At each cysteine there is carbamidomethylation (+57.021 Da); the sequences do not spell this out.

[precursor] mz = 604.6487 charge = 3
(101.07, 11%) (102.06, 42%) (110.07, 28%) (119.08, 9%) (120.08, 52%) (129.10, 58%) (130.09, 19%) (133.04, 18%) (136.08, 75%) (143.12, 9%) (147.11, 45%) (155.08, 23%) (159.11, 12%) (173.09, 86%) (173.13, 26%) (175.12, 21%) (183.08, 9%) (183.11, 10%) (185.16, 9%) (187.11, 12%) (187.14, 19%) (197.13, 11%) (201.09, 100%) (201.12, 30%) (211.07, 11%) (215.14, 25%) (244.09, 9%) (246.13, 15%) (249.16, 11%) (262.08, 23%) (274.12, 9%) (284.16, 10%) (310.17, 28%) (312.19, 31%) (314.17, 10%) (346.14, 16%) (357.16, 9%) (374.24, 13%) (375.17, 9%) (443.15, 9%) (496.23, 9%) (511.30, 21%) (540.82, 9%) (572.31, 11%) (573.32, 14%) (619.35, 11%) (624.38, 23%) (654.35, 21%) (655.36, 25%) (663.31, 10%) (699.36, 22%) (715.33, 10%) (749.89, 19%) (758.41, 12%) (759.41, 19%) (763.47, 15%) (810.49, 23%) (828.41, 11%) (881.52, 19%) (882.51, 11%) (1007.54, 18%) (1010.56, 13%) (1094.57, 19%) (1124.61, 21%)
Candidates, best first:
  AELTCLNEASVLHNLK, probability 0.99
Molecular formula: C77H130N22O26S
Error: -0.3 ppm
Bonds covered: 12 of 15
Peaks accounted for: y1 at 147.11 | y3 at 374.24 | y4 at 511.30 | y5 at 624.38 | y7 at 810.49 | y8 at 881.52 | y9 at 1010.56 | y10 at 1124.61 | y11++ at 619.35 | y12++ at 699.36 | y13++ at 749.89 | b2 at 201.09 | b3 at 314.17 | y1-H2O at 129.10 | y1-NH3 at 130.09 | b2-H2O at 183.08 | a2 at 173.09 | internal-LTC at 375.17 | imm(E) at 102.06 | imm(H) at 110.07 | imm(C(cam)) at 133.04

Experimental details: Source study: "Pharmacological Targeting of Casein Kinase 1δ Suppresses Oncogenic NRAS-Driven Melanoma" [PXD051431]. The sample was obtained from Homo sapiens. Conditions of this sample: material: cells; treatment: bait: FLAG-S-USP46; extract: tandem affinity purification (anti-FLAG then S-protein). Proteolytic enzyme: trypsin. Mass spectrometer: Q Exactive. Fragmentation method: HCD.